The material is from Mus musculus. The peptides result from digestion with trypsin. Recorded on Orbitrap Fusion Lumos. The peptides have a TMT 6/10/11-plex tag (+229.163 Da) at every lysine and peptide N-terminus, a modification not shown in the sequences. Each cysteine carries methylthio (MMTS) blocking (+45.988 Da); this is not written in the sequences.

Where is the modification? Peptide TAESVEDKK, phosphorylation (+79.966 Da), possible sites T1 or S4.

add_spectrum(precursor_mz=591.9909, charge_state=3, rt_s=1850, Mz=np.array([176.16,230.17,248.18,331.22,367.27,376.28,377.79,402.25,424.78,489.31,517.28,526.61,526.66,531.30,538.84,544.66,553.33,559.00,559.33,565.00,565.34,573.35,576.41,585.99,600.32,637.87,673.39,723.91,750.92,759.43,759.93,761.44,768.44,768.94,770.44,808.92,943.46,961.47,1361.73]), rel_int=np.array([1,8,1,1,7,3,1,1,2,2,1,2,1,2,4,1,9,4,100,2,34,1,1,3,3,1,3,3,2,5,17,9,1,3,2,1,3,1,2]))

Fits S4, not T1: b(1) at 331.22, b(2) at 402.25 and b(3) at 531.30. Assigned site S4: TAES(+79.97)VEDKK.

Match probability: 99%
Marked peaks:
- y(1) +K, 376.28
- y(2) 2+ +K, 367.27
- y(3) 2+ +D, 424.78
- y(4) 2+ +E, 489.31
- y(5) 2+ +V, 538.84
- b(1) +T, 331.22
- b(2) +A, 402.25
- b(3) +E, 531.30
- y(6)-H3PO4 2+, 573.35
- y(7)-H3PO4 2+, 637.87
- y(8)-H3PO4 2+, 673.39
- b(4)-H3PO4, 600.32
- b(7)-H3PO4, 943.46
- precursor-H3PO4 3+, 559.33
- precursor-H2O 3+, 585.99
- tag ion, 230.17